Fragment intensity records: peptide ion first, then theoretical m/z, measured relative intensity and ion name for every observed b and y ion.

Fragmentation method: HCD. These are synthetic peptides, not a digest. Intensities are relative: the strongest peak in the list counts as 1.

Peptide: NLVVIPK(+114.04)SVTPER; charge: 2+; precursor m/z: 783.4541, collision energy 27
175.119:0.02 y1
228.134:0.19 b2
327.203:0.38 b3
401.214:0.04 y3
426.271:0.37 b4
502.262:0.02 y4
514.280:0.28 y8 2+
539.355:0.08 b5
570.822:0.11 y9 2+
620.356:0.01 y10 2+
669.891:0.03 y11 2+
688.362:0.03 y6
726.433:0.03 y12 2+
930.500:0.01 y7
1027.553:1.00 y8
1140.637:0.37 y9
1165.694:0.01 b10
1239.706:0.29 y10
1338.774:0.06 y11

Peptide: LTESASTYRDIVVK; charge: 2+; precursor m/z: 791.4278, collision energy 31
147.113:0.76 y1
215.139:0.29 b2
246.181:1.00 y2
345.250:0.24 y3
431.214:0.06 b4
458.334:0.29 y4
562.765:0.29 b10 2+
619.307:0.18 b11 2+
619.841:0.24 y11 2+
668.841:0.06 b12 2+
684.362:0.29 y12 2+
734.886:0.35 y13 2+
892.525:0.12 y7
993.573:0.18 y8
1080.605:0.41 y9
1124.522:0.53 b10
1151.642:0.24 y10
1237.606:0.41 b11
1336.674:0.88 b12
1367.717:0.24 y12
1435.743:0.47 b13

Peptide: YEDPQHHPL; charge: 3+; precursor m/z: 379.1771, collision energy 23
132.102:0.01 y1
229.155:0.43 y2
252.140:0.01 y4 2+
293.113:0.11 b2
364.696:1.00 y6 2+
366.214:0.05 y3
408.140:0.17 b3
422.209:0.42 y7 2+
454.188:0.09 b7 2+
486.730:0.68 y8 2+
502.715:0.01 b8 2+
503.272:0.12 y4
631.331:0.03 y5
728.384:0.08 y6
770.310:0.02 b6

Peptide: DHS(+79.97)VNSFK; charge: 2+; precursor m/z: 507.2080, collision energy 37
147.113:0.56 y1
253.093:1.00 b2
294.181:0.23 y2
317.105:0.02 b5 2+
360.621:0.04 b6 2+
381.213:0.18 y3
420.091:0.07 b3
449.695:0.22 y7 2+
495.256:0.12 y4
519.160:0.03 b4
594.325:0.12 y5
633.203:0.11 b5
720.235:0.06 b6
761.323:0.06 y6

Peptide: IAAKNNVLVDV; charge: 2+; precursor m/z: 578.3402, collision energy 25
118.086:0.10 y1
185.128:0.22 b2
233.113:1.00 y2
256.166:0.04 b3
332.182:0.28 y3
356.211:0.40 b7 2+
384.261:0.02 b4
412.753:0.62 b8 2+
445.266:0.11 y4
462.287:0.25 b9 2+
498.303:0.02 b5
519.801:0.57 b10 2+
612.346:0.06 b6
711.415:0.60 b7
824.499:0.81 b8
900.515:0.03 y8
923.567:0.56 b9
971.552:0.15 y9
1038.594:0.11 b10
1042.589:0.07 y10

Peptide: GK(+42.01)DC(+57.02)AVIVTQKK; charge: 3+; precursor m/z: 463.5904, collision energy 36
147.113:0.20 y1
228.134:0.36 b2
275.208:0.42 y2
302.195:0.03 y5 2+
343.161:0.30 b3
403.266:0.13 y3
503.192:0.26 b4
504.314:0.93 y4
574.229:0.49 b5
581.318:0.03 y10 2+
603.382:1.00 y5
673.297:0.23 b6
716.466:0.83 y6
815.535:0.24 y7
886.572:0.16 y8

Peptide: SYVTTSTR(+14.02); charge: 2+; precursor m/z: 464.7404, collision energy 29
189.135:0.05 y1
251.103:0.56 b2
290.182:0.01 y2
350.171:0.05 b3
377.214:0.09 y3
451.219:0.02 b4
478.262:0.28 y4
579.310:1.00 y5
678.378:0.88 y6

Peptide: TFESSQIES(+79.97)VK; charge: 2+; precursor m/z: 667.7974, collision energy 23
147.113:0.17 y1
249.123:0.92 b2
378.166:0.32 b3
413.180:0.10 y3
465.198:0.14 b4
542.222:0.18 y4
617.274:0.19 y10 2+
655.306:0.23 y5
783.365:0.10 y6
793.373:0.12 b7
870.397:0.20 y7
922.415:0.11 b8
957.429:0.72 y8
1086.471:1.00 y9

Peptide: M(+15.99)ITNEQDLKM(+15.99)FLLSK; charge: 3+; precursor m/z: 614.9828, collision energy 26
147.113:0.03 y1
234.145:0.09 y2
261.127:0.15 b2
347.229:0.04 y3
362.174:0.03 b3
441.760:0.03 y7 2+
460.313:0.02 y4
498.302:0.15 y8 2+
555.815:0.04 y9 2+
605.260:0.02 b5
607.381:0.03 y5
619.844:0.06 y10 2+
684.366:0.07 y11 2+
741.387:0.16 y12 2+
754.417:0.05 y6
791.911:1.00 y13 2+
848.453:0.09 y14 2+
882.512:0.02 y7